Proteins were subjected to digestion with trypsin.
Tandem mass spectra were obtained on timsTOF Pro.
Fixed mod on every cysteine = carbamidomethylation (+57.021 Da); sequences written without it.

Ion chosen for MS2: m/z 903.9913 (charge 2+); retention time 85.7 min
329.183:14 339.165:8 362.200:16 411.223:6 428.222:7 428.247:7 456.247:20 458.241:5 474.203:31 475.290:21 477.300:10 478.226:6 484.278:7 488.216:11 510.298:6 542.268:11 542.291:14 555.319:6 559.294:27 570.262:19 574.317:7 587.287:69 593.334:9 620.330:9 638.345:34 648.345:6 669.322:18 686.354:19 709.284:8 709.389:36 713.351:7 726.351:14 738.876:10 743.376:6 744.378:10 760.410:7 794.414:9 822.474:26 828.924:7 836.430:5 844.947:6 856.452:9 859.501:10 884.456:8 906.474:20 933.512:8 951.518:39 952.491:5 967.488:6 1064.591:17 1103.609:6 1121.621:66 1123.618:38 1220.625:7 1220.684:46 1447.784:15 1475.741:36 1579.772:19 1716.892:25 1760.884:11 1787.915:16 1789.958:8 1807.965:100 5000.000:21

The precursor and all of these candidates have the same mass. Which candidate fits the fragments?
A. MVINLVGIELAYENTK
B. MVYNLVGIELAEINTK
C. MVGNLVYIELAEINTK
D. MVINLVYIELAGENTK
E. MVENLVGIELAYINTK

Result: E, MVENLVGIELAYINTK. b and y ions matched in the spectrum: 3 for A, 2 for B, 3 for C, 2 for D and 14 for E.

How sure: 0.99
Fragment assignments:
ion	m/z
internal INT	329.183
y3	362.200
internal VENL	456.247
b4	474.203
y4	475.290
a5	559.294
b5-NH3	570.262
b5	587.287
y5-H2O	620.330
y5	638.345
b6-NH3	669.322
b6	686.354
y6	709.389
b7-NH3	726.351
b7	743.376
y7	822.474
b8	856.452
y8-H2O	933.512
y8	951.518
b9-H2O	967.488
y9	1064.591
y10-H2O	1103.609
y10	1121.621
y11	1220.684